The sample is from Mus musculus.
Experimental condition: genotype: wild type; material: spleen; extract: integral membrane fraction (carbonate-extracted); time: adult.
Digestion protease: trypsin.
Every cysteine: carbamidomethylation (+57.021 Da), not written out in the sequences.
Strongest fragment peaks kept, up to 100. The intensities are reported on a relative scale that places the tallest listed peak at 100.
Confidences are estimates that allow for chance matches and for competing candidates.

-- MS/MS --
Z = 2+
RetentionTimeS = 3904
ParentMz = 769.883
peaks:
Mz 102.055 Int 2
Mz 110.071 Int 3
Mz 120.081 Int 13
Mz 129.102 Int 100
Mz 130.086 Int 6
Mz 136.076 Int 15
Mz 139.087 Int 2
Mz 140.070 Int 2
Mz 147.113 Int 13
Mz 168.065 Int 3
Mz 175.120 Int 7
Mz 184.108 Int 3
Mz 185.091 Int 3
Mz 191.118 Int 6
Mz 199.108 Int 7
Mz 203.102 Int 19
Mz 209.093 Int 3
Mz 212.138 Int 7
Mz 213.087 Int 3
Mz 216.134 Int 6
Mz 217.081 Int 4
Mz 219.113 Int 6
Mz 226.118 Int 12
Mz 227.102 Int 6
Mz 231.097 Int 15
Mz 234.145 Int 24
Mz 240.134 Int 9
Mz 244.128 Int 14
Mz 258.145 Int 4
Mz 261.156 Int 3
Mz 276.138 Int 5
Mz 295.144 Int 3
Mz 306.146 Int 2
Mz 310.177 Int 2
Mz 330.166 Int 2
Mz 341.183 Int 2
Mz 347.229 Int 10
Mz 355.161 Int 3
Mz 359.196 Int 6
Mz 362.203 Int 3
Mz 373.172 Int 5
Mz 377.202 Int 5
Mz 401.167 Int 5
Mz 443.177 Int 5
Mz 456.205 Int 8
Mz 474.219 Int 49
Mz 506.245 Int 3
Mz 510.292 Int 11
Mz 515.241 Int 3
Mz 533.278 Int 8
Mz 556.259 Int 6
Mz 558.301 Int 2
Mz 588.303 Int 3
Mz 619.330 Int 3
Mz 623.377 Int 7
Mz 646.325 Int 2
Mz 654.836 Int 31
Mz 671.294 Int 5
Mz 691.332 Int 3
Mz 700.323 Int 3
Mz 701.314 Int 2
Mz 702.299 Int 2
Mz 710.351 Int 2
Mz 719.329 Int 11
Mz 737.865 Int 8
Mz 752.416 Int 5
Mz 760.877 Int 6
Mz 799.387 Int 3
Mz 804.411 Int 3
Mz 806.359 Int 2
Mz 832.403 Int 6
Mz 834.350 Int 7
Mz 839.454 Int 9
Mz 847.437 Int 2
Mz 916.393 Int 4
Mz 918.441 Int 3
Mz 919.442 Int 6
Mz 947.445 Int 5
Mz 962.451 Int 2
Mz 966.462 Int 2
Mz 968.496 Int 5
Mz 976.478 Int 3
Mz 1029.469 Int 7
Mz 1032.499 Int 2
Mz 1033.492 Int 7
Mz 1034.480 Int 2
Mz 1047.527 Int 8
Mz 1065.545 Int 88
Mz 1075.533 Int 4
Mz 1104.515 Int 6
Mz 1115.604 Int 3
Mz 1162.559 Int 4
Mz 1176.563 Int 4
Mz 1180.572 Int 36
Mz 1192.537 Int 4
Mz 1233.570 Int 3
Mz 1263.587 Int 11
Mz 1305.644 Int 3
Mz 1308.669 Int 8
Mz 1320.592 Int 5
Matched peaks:
147.113: y1
234.145: y2
347.229: y3
510.292: y4
623.377: y5
752.416: y6
839.454: y7
968.496: y8
1065.545: y9
533.278: y9^2
1180.572: y10
1308.669: y11
654.836: y11^2
231.097: b2
359.196: b3
474.219: b4
700.323: b6
916.393: b8
1029.469: b9
515.241: b9^2
1192.537: b10
129.102: y1-H2O
130.086: y1-NH3
216.134: y2-H2O
1047.527: y9-H2O
1162.559: y10-H2O
646.325: y11-NH3^2
710.351: y12-H2O^2
213.087: b2-H2O
341.183: b3-H2O
456.205: b4-H2O
203.102: a2
760.877: p-H2O^2
199.108: PE-CO internal
209.093: PE-H2O internal
217.081: ES internal
227.102: PE internal
240.134: EK-H2O internal
244.128: KD internal
258.145: EK internal
330.166: SEL internal
355.161: EKD-H2O internal
373.172: EKD internal
443.177: PESE internal
556.259: PESEL internal
719.329: PESELY internal
102.055: immonium E
136.076: immonium Y
Proposed peptides:
1) TEKDPESELYLSK (99%)
Chemical formula: C67H107N15O26
Calculated mass: 1537.7512 Da
Backbone bonds with an ion: 11 of 12
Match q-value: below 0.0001
Protein match: B-cell receptor CD22 (Cd22, P35329)
Apparently also in the isolation window: M(ox)KSEAEDILETEK/2 at m/z 769.87, with b2 276.138, y3 377.202, y4 506.245, y5 619.330, y7 847.437, y8 976.478, b9 1033.492, y10 1176.563, y11 1263.587